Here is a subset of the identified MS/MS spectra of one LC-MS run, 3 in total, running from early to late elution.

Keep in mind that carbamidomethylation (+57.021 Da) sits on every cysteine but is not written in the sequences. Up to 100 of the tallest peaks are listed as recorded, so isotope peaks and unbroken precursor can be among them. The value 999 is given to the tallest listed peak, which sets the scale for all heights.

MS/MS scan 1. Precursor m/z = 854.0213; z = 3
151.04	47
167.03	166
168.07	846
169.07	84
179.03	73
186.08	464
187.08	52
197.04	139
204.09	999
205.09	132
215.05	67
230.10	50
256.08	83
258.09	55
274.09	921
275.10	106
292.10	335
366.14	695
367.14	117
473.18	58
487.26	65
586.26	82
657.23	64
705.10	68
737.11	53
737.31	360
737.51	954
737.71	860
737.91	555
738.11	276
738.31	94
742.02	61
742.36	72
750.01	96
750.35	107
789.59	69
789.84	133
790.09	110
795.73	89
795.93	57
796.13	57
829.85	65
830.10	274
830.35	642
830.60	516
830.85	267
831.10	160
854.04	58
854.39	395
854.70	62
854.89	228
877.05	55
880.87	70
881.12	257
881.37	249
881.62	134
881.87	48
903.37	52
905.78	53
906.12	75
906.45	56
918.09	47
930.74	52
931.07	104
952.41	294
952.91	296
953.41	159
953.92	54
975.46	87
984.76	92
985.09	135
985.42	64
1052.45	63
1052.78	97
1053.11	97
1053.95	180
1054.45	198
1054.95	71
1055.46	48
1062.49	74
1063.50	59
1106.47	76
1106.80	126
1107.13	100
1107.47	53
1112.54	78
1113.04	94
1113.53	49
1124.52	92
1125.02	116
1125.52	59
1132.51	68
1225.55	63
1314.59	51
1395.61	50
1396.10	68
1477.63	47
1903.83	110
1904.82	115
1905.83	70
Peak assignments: 487.26: y4, 975.46: y8, 1062.49: y9, 1225.55: y10, 829.85: y14-NH3(2+), 168.07: ox HexNAc-2H2O, 186.08: ox HexNAc-H2O, 204.09: ox HexNAc, 274.09: ox NeuAc-H2O, 292.10: ox NeuAc, 366.14: ox HexHexNAc, 657.23: ox HexHexNAcNeuAc, 952.41: Y0(2+), 1053.95: Y1(2+), 1903.83: Y0, 586.26: int(PNYNP), 169.07: ox HexNAc-2H2O isotope, 187.08: ox HexNAc-H2O isotope, 205.09: ox HexNAc isotope, 275.10: ox NeuAc-H2O isotope, 367.14: ox HexHexNAc isotope, 952.91: Y0(2+) isotope, 953.41: Y0(2+) 2nd isotope, 953.92: Y0(2+) 3rd isotope, 1054.45: Y1(2+) isotope, 1054.95: Y1(2+) 2nd isotope, 1055.46: Y1(2+) 3rd isotope, 1063.50: y9 isotope, 1904.82: Y0 isotope, 1905.83: Y0 2nd isotope
Best hit: NNEGTYYSPNYNPQSR + O-linked sugar of composition HexNAc1Hex1NeuAc1 (+656.228 Da) (site open)
Conf.: very likely
Alternative assignments: none in contention
Observed mass: 2559.042 Da

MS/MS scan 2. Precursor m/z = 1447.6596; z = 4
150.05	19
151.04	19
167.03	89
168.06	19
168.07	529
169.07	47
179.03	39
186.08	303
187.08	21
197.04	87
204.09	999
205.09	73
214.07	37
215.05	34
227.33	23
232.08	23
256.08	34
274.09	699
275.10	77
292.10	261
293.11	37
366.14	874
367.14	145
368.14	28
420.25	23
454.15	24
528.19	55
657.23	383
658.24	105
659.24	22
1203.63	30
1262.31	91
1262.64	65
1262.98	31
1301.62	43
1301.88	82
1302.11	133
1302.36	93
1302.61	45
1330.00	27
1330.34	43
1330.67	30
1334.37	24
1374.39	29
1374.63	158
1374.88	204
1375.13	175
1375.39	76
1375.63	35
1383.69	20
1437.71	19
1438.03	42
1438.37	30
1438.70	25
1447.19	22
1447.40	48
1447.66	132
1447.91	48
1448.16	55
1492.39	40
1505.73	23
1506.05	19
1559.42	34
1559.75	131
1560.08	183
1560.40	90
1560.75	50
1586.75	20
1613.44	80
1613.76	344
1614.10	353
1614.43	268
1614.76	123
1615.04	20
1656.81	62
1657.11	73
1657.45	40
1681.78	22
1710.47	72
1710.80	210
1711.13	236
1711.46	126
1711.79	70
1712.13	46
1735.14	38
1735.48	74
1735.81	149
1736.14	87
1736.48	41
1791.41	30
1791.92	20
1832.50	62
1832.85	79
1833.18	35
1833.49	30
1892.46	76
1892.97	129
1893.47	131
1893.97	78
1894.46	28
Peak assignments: 420.25: y4, 1203.63: y10, 168.07: ox HexNAc-2H2O, 186.08: ox HexNAc-H2O, 204.09: ox HexNAc, 274.09: ox NeuAc-H2O, 292.10: ox NeuAc, 366.14: ox HexHexNAc, 528.19: ox Hex2HexNAc, 657.23: ox HexHexNAcNeuAc, 1383.69: Y3(3+), 1437.71: Y4(3+), 1892.46: Y1(2+), 169.07: ox HexNAc-2H2O isotope, 187.08: ox HexNAc-H2O isotope, 205.09: ox HexNAc isotope, 275.10: ox NeuAc-H2O isotope, 293.11: ox NeuAc isotope, 367.14: ox HexHexNAc isotope, 368.14: ox HexHexNAc 2nd isotope, 658.24: ox HexHexNAcNeuAc isotope, 659.24: ox HexHexNAcNeuAc 2nd isotope, 1892.97: Y1(2+) isotope, 1893.47: Y1(2+) 2nd isotope, 1893.97: Y1(2+) 3rd isotope
Best hit: GSFPWQAKMVSHHN(HexNAc4Hex5NeuAc2)LTTGATLINEQWLLTTAK isolated at M+2
Conf.: very likely
Alternative assignments: none in contention
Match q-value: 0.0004; Observed mass: 5786.609 Da (M+2 peak)

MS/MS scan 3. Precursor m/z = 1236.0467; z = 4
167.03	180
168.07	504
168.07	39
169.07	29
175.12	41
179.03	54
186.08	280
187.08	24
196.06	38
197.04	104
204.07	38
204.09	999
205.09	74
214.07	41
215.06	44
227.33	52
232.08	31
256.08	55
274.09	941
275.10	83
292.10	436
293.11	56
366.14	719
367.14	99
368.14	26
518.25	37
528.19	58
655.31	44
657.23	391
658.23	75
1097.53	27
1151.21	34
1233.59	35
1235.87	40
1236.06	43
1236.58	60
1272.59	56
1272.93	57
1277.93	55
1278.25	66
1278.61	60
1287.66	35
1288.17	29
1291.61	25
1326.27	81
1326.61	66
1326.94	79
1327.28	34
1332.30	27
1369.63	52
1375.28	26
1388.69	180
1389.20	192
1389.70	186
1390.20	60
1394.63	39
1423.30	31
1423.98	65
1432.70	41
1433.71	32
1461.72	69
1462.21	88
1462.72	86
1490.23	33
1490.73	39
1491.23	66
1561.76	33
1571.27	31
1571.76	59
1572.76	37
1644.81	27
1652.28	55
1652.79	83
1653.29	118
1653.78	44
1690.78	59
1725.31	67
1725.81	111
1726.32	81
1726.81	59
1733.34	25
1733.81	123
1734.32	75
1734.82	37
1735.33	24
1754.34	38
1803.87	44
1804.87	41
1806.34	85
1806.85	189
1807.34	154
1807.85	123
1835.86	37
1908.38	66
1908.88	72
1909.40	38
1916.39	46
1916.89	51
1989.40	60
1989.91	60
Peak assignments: 175.12: y1, 518.25: y4, 655.31: y5, 1432.70: y12, 1561.76: y13, 1690.78: y14, 1803.87: y15, 168.07: ox HexNAc-2H2O, 186.08: ox HexNAc-H2O, 204.09: ox HexNAc, 274.09: ox NeuAc-H2O, 292.10: ox NeuAc, 366.14: ox HexHexNAc, 528.19: ox Hex2HexNAc, 657.23: ox HexHexNAcNeuAc, 1388.69: Y1(2+), 1461.72: Y1+Fuc(2+), 1490.23: Y2(2+), 1571.27: Y3(2+), 1652.28: Y4(2+), 169.07: ox HexNAc-2H2O isotope, 187.08: ox HexNAc-H2O isotope, 205.09: ox HexNAc isotope, 275.10: ox NeuAc-H2O isotope, 293.11: ox NeuAc isotope, 367.14: ox HexHexNAc isotope, 368.14: ox HexHexNAc 2nd isotope, 658.23: ox HexHexNAcNeuAc isotope, 1389.20: Y1(2+) isotope, 1389.70: Y1(2+) 2nd isotope, 1390.20: Y1(2+) 3rd isotope, 1433.71: y12 isotope, 1462.21: Y1+Fuc(2+) isotope, 1462.72: Y1+Fuc(2+) 2nd isotope, 1490.73: Y2(2+) isotope, 1491.23: Y2(2+) 2nd isotope, 1571.76: Y3(2+) isotope, 1652.79: Y4(2+) isotope, 1653.29: Y4(2+) 2nd isotope, 1653.78: Y4(2+) 3rd isotope, 1804.87: y15 isotope
Best hit: VTQNLTLIEESLTSEFIHDIDR, glycosylated (about 2368 Da of glycan, composition uncertain)
Conf.: very likely
Alternative assignments: none in contention
Observed mass: 4940.158 Da

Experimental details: Proteins digested either in solution (ISD) or by protein aggregation capture (PAC); optional plasma pretreatments coded SMSC and RPR; LC-MS/MS proteomics. Recorded for this sample: material: plasma. Cleavage enzyme: trypsin. Acquired with HCD fragmentation.